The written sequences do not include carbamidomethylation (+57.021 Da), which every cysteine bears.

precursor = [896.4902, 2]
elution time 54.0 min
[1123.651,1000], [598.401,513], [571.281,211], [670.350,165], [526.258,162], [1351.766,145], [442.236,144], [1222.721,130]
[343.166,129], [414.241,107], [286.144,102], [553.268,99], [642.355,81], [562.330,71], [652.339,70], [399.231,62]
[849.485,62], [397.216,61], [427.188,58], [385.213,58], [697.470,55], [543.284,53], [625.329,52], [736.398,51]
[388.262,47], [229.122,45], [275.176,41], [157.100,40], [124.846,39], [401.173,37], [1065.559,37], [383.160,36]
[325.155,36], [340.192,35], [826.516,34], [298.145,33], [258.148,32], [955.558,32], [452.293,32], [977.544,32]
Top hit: LVTENAVLNANYIMAR
Confidence: 0.60
Measured neutral mass: 1790.966 Da
Matched peaks: 1065.559 is y9

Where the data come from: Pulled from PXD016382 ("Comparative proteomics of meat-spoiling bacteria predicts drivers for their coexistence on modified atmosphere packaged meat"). Protease: trypsin. How were the spectra acquired? On Q Exactive HF-X, using HCD.